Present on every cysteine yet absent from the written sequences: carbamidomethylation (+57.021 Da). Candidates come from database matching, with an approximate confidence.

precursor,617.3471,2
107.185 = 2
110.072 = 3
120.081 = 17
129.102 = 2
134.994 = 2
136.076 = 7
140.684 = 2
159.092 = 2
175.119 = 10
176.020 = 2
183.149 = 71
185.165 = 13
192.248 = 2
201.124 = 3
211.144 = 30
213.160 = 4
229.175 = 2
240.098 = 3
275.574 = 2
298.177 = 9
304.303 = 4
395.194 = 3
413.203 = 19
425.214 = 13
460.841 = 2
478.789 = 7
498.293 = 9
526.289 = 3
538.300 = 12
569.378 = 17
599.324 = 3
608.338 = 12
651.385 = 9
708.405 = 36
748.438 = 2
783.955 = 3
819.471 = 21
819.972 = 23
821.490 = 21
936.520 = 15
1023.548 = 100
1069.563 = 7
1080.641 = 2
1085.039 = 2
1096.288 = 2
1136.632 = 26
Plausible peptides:
1. PLSDLGLISYR: good, 90%
2. PLSDLGLLSYR: speculative, 10%
Mass alone cannot separate the I and L versions.
Modifications: none
Molecular formula: C56H92N14O17
Monoisotopic mass: 1232.6765 Da
Precursor mass error: +2.6 ppm
Order taken from the database: S9-Y10
Annotation (first sequence):
175.119  y1 +R
425.214  y3 +SY
538.300  y4 +I
651.385  y5 +L
708.405  y6 +G
821.490  y7 +L
936.520  y8 +D
1023.548  y9 +S
1136.632  y10 +L
211.144  b2 +PL
298.177  b3 +S
413.203  b4 +D
526.289  b5 +L
395.194  b4-H2O
183.149  a2
498.293  a5
608.338  parent-H2O(2+)
201.124  internal LS
136.076  immonium Y

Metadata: This one is from Homo sapiens. Proteolytic enzyme: trypsin. Fragmentation used: HCD.